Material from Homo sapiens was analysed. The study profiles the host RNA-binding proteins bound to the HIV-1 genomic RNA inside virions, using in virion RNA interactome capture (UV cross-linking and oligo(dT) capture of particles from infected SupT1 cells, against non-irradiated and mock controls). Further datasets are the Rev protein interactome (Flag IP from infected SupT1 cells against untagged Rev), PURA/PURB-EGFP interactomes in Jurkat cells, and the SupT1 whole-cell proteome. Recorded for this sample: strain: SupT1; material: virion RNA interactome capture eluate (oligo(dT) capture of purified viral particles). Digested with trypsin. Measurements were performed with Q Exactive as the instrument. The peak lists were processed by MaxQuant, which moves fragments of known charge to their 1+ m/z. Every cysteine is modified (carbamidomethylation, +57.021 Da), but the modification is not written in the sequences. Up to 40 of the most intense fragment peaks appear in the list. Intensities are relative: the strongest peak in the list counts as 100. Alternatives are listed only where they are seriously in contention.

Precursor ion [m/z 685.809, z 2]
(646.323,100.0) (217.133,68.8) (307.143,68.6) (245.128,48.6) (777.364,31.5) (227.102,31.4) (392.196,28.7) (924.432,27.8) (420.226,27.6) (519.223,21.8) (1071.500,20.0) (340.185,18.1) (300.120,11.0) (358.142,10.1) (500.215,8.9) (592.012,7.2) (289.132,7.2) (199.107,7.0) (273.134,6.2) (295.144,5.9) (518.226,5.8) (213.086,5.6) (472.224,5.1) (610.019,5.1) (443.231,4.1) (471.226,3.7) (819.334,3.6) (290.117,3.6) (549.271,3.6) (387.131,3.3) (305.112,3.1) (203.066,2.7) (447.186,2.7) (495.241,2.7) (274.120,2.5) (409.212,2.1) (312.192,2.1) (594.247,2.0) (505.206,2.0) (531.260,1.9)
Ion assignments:
| m/z | ion |
|---|---|
| 307.143 | y2 +CK |
| 420.226 | y3 +I |
| 549.271 | y4 +E |
| 646.323 | y5 +P |
| 777.364 | y6 +M |
| 924.432 | y7 +F |
| 1071.500 | y8 +F |
| 203.066 | b2 +SD |
| 300.120 | b3 +P |
| 447.186 | b4 +F |
| 289.132 | y2-H2O |
| 290.117 | y2-NH3 |
| 531.260 | y4-H2O |
| 199.107 | internal PE-CO |
| 213.086 | internal DP |
| 217.133 | internal PF-CO |
| 227.102 | internal PE |
| 245.128 | internal PF |
| 274.120 | internal IC |
| 295.144 | internal FF |
| 340.185 | internal PEI |
| 358.142 | internal MPE |
| 392.196 | internal PFF |
| 471.226 | internal MPEI |
| 500.215 | internal PEIC |
Candidate: SDPFFMPEICK, near certain
Modifications: only the fixed ones
Chemical formula: C62H91N13O18S2
Source protein: Zinc finger CCCH-type antiviral protein 1 (ZC3HAV1, Q7Z2W4)
Location: 141-151
Taxon: Homo sapiens
Specificity: one end was not made by the enzyme
Order taken from the database: S1-D2, C10-K11